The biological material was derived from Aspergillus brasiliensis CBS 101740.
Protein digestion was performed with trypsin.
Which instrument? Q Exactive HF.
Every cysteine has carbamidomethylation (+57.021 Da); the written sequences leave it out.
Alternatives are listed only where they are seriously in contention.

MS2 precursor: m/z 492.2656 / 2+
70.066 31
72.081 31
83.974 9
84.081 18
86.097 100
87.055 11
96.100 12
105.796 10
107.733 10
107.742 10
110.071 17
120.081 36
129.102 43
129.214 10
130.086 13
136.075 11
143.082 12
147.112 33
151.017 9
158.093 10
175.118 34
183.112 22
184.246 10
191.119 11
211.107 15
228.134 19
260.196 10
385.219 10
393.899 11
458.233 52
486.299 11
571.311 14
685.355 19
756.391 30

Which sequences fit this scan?
LNANLPADR (99%)

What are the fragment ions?
70.066 immonium P, 86.097 immonium L/I, 87.055 immonium N, 158.093 y1-NH3, 175.118 y1, 211.107 b2-NH3, 228.134 b2, 458.233 y4, 571.311 y5, 685.355 y6, 756.391 y7

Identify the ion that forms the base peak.
m/z 86.097 is assigned as immonium L/I, that is, the immonium ion of leucine or isoleucine.